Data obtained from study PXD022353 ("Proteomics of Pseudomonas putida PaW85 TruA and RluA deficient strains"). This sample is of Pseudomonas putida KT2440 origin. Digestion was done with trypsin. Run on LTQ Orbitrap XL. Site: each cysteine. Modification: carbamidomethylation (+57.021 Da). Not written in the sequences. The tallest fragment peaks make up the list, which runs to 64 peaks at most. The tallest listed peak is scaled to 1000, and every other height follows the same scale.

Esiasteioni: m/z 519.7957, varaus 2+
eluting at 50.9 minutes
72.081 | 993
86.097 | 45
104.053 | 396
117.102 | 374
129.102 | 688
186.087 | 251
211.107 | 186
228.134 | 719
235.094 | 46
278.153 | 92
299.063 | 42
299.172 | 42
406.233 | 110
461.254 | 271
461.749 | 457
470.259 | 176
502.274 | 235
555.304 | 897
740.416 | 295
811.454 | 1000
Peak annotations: y4 at 555.304, y4^2 at 278.153, y6 at 740.416, y7 at 811.454, y7^2 at 406.233, y8^2 at 470.259, b2 at 228.134, b3 at 299.172, y8-NH3^2 at 461.749, b2-NH3 at 211.107, V immonium at 72.081
Peptide call: VQAGKPWPR (98%)
Modifications: none; Monoisotopic mass: 1037.5770 Da; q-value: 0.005; Source protein: SPOR domain-containing protein (PP_5077, Q88CV3); Protein's organism: Pseudomonas putida; Measured neutral mass: 1037.577 Da